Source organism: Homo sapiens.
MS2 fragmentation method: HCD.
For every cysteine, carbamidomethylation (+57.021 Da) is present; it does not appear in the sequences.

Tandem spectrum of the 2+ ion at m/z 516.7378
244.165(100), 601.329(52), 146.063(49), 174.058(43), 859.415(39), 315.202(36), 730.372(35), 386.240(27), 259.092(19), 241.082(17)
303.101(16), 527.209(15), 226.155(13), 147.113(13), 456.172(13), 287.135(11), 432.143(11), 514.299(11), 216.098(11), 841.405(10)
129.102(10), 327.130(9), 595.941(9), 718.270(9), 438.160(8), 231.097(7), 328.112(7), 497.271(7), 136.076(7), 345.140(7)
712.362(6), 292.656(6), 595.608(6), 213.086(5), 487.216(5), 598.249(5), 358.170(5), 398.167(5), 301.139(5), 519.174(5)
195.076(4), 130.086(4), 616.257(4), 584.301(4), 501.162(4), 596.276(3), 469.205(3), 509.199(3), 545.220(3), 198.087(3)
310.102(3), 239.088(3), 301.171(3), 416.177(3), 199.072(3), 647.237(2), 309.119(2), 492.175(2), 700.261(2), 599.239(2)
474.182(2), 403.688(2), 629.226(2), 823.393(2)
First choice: [+42.0106]-MEESQAAPK
How sure: near certain, 99%
Next best: n/a
Share of listed intensity explained: 82%; Protein: Protein phosphatase Slingshot homolog 3 (SSH3, Q8TE77); Location: 515-523; Observed mass: 1031.461 Da; Order not fixed by the main ion series: none
Fragment ions:
  147.113 y1
  244.165 y2
  315.202 y3
  386.240 y4
  514.299 y5
  601.329 y6
  301.171 y6^2
  730.372 y7
  859.415 y8
  174.058 b1
  303.101 b2
  432.143 b3
  519.174 b4
  647.237 b5
  718.270 b6
  129.102 y1-18
  130.086 y1-17
  226.155 y2-18
  497.271 y5-17
  584.301 y6-17
  292.656 y6-17^2
  712.362 y7-18
  841.405 y8-18
  501.162 b4-18
  629.226 b5-18
  700.261 b6-18
  146.063 a1
  198.087 internal SQ-18
  216.098 internal SQ
  231.097 internal EE-28
  241.082 internal EE-18
  259.092 internal EE
  287.135 internal SQA
  327.130 internal ESQ-18
  345.140 internal ESQ
  358.170 internal SQAA
  416.177 internal ESQA
  474.182 internal EESQ